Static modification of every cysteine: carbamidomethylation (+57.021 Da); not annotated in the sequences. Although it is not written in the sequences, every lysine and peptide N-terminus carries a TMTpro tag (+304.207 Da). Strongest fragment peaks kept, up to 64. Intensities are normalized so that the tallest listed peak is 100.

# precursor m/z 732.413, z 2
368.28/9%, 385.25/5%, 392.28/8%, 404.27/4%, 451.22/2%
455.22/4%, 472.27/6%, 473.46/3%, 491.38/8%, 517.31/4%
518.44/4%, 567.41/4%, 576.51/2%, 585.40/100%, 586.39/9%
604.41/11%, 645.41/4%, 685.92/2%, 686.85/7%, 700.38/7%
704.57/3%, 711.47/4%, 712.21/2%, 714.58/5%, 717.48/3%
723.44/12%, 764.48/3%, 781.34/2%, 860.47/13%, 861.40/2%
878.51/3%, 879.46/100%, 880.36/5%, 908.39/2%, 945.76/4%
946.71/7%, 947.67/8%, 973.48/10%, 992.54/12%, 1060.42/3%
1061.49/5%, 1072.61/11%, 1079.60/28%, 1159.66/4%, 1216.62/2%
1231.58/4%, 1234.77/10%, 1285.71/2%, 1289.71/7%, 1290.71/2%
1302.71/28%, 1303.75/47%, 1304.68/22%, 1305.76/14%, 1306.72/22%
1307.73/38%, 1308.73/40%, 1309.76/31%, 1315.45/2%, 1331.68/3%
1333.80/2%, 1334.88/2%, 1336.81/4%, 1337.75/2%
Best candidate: SVICDISPLR
Confidence: firm
Modifications: only the fixed ones; Backbone bonds with an ion: 8 of 9; From protein: Transcription factor 20 (TCF20, Q9UGU0); Organism: Homo sapiens; Order not fixed by the main ion series: P8-L9
Peak assignments: 585.40 = y5, 879.46 = b5, 1079.60 = b7, 860.47 = y7, 992.54 = b6, 723.44 = precursor-H2O++, 604.41 = b3, 1072.61 = y9, 973.48 = y8, 368.28 = y3-NH3, 491.38 = b2, 392.28 = b1, 1289.71 = b9, 700.38 = y6, 472.27 = y4, 1061.49 = b7-H2O, 385.25 = y3, 880.36 = b5 M+1, 455.22 = y4-NH3, 1159.66 = b8-NH3, 567.41 = y5-H2O, 764.48 = b4, 576.51 = a3, 1290.71 = b9 M+1

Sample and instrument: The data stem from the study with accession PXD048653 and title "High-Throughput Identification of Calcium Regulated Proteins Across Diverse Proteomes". The sample originates from Homo sapiens. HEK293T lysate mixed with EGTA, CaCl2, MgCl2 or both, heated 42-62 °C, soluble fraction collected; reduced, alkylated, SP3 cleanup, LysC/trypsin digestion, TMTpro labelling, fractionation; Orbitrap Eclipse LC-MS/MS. Conditions of this sample: strain: HEK293T; material: cell lysate, soluble fraction after heating; treatment: thermal gradient 42-62 °C (PISA); fraction: 3. Protease: trypsin. The instrument was Orbitrap Eclipse, and the fragmentation method was CID. Fragment tolerance: 0.5 m/z.